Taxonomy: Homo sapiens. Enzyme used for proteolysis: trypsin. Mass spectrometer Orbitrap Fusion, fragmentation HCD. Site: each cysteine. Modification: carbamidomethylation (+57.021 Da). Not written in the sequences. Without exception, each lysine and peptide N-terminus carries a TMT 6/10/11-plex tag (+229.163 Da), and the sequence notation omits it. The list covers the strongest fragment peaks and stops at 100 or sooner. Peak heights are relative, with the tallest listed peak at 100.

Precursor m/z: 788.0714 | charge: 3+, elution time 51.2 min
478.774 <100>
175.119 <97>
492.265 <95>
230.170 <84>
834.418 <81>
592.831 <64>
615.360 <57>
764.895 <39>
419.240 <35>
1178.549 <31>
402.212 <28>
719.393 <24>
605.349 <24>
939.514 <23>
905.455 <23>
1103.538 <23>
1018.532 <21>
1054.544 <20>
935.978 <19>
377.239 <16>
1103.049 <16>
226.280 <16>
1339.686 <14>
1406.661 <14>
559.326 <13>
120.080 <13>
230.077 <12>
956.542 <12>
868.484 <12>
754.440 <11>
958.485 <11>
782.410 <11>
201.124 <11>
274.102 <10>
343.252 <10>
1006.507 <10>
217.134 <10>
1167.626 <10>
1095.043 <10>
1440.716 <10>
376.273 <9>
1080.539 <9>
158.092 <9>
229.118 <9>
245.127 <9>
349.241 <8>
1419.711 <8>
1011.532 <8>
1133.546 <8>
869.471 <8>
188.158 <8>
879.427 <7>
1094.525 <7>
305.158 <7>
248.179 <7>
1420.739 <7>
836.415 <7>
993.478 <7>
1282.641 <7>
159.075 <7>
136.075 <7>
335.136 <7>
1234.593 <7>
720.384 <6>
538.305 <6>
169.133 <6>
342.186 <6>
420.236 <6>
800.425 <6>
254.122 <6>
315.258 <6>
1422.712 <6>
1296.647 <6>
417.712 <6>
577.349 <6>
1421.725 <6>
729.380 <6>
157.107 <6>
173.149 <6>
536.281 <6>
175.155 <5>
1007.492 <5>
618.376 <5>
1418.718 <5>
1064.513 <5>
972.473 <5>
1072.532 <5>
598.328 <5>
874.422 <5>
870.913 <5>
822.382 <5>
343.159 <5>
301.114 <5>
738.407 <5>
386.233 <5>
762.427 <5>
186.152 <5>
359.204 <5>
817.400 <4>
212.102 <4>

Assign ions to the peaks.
{"120.080": "imm. F", "157.107": "y1-H2O", "158.092": "y1-NH3", "159.075": "internal TG", "175.119": "y1", "201.124": "internal DI-CO", "217.134": "internal PF-CO", "229.118": "internal DI", "230.077": "internal ND", "230.170": "tag ion", "245.127": "internal PF", "274.102": "internal TGD", "301.114": "internal NDA", "305.158": "y2-NH3", "342.186": "internal ANR", "343.159": "internal DIN", "349.241": "a1", "377.239": "b1", "386.233": "y6++", "402.212": "y3-NH3", "419.240": "y3", "478.774": "y8++", "492.265": "b2", "536.281": "y9++", "577.349": "a3", "592.831": "y10++", "598.328": "y5-NH3", "605.349": "b3", "615.360": "y5", "719.393": "b4", "729.380": "y13++", "754.440": "y6-NH3", "764.895": "y14++", "817.400": "b5-NH3", "834.418": "b5", "868.484": "y7-NH3", "870.913": "y16-NH3++", "874.422": "b14++", "879.427": "y16++", "905.455": "b6", "935.978": "y17++", "939.514": "y8-NH3", "956.542": "y8", "993.478": "y18++", "1006.507": "b7", "1054.544": "y9-NH3", "1167.626": "y10-NH3", "1178.549": "b9", "1282.641": "y11-NH3", "1339.686": "y12-NH3", "1406.661": "b11", "1440.716": "y13-NH3"}

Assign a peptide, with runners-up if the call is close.
FDINDATGDLDANRPVPFR - 0.99

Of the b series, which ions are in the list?
b1, b2, b3, b4, b5, b6, b7, b9, b11 and b14.